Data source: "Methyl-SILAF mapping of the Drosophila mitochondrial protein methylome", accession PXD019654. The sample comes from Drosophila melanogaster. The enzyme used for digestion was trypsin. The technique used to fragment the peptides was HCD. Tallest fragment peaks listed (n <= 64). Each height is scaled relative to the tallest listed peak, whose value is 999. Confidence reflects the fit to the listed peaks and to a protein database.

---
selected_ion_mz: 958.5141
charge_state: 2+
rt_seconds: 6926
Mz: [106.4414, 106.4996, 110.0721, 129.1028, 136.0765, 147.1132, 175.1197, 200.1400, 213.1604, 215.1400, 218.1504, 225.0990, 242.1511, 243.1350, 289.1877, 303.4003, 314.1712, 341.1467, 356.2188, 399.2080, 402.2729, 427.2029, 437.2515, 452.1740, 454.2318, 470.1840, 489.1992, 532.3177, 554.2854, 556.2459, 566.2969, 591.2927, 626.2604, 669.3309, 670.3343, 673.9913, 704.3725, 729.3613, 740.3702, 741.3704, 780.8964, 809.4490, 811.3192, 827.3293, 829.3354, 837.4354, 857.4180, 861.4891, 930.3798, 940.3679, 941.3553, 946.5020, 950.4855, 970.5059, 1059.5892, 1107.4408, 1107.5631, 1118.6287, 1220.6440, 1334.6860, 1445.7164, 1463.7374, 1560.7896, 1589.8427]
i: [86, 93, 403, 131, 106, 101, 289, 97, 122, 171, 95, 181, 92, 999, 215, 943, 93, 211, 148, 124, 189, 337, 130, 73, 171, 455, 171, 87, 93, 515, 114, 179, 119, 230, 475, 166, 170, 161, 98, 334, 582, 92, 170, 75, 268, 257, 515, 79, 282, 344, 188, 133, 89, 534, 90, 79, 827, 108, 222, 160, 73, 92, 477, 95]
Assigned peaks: 175.1197 is y1 +R, 437.2515 is y3 +YV, 566.2969 is y4 +E, 729.3613 is y5 +Y, 857.4180 is y6 +Q, 970.5059 is y7 +I, 1107.5631 is y8 +H, 554.2854 is y8^2, 1220.6440 is y9 +L, 1334.6860 is y10 +N, 1463.7374 is y11 +E, 1560.7896 is y12 +P, 780.8964 is y12^2, 837.4354 is y13^2 +L, 243.1350 is b2 +IE, 356.2188 is b3 +L, 809.4490 is b7, 946.5020 is b8 +H, 1059.5892 is b9 +I, 1445.7164 is y11-H2O, 215.1400 is a2, 242.1511 is int(IQ), 341.1467 is int(PEN), 454.2318 is int(LPEN), 591.2927 is int(PENLH), 704.3725 is int(PENLHI), 110.0721 is imm(H), 136.0765 is imm(Y)
Putative peptide: IELPENLHIQYEYVR
Chance of being right: 0.90
Modified residues: none
Chemical formula: C88H134N22O26
Precursor error: +15.5 ppm
Bonds covered: 12 of 14
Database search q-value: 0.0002